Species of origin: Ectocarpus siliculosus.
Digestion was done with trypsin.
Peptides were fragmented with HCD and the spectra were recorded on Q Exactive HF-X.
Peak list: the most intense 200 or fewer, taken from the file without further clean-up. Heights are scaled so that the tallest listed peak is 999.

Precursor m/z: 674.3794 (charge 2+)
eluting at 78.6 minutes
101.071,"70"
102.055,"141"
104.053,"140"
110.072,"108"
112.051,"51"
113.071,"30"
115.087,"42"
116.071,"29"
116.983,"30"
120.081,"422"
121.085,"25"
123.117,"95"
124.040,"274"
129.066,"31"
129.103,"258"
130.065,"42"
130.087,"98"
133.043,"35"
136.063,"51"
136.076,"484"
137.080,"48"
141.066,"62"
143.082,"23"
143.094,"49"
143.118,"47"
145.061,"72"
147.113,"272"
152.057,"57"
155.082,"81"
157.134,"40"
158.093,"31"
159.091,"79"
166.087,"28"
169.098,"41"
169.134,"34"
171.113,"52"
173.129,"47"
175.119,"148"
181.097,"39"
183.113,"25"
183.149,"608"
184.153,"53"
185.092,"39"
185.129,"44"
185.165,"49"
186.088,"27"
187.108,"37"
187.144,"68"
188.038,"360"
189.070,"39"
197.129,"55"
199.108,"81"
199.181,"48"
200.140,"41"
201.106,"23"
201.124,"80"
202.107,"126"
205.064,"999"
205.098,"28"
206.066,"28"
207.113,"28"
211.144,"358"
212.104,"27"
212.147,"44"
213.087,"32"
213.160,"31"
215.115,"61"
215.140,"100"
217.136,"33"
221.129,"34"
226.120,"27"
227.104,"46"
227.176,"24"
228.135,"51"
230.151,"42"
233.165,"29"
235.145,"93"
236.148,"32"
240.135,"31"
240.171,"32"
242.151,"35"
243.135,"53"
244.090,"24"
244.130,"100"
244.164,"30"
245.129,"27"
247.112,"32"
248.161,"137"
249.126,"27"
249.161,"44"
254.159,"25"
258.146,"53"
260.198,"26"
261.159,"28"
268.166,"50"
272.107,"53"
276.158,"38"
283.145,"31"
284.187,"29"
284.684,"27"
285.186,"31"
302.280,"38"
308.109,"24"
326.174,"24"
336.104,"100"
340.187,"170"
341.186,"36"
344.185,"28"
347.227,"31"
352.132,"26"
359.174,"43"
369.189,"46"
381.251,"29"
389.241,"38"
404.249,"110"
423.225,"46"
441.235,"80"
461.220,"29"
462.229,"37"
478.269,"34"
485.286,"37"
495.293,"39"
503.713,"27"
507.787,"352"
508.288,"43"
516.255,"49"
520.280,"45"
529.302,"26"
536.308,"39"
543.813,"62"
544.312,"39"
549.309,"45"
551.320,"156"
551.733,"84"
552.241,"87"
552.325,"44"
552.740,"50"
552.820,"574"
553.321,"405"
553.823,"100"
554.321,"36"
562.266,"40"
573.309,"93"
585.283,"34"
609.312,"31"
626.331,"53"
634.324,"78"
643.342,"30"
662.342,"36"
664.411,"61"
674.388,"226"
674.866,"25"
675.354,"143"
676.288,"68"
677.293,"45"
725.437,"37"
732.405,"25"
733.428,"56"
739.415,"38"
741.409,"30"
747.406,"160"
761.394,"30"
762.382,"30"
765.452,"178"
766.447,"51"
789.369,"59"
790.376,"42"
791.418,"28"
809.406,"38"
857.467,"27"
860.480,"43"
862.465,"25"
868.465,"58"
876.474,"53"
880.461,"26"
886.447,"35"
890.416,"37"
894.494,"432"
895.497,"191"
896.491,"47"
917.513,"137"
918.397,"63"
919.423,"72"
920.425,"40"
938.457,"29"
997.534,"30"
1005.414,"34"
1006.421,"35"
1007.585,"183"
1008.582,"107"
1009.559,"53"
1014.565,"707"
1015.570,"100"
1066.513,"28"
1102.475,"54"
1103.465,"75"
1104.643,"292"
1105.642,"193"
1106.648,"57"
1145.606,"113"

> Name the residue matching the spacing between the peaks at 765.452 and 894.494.
The difference is 129.042, which corresponds to glutamate (E), residue mass 129.043.

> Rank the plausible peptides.
SGVPLETIFGVTK
Probability: 99%
Other possibilities: nothing close

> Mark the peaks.
y1 147.113, y2 248.161, y3 347.227, y4 404.249, y5 551.320, y6 664.411, y7 765.452, y8 894.494, y9 1007.585, y10++ 552.820, b2 145.061, b3 244.130, b4 341.186, y1-H2O 129.103, y1-NH3 130.087, y2-H2O 230.151, y9-H2O++ 495.293, y10-H2O++ 543.813, b3-H2O 226.120, int GVT-H2O 240.135, int GVT 258.146, int LET-H2O 326.174, int PLE 340.187, int LET 344.185, int PLET 441.235, int PLETI 554.321, imm E 102.055, imm F 120.081, imm F isotope 121.085, y2 isotope 249.161, y10-H2O++ isotope 544.312, y5 isotope 552.325, y10++ isotope 553.321, y10++ 2nd isotope 553.823, y8 isotope 895.497, y9 isotope 1008.582
Probably co-isolated: GM[Oxidation]MPGILNMLEK, 2+, precursor 675.33. Ions: b2 205.064, y2 276.158, b3 336.104, y3 389.241, y4 520.280, y5 634.324, y6 747.406, y8 917.513, y9 1014.565, y10 1145.606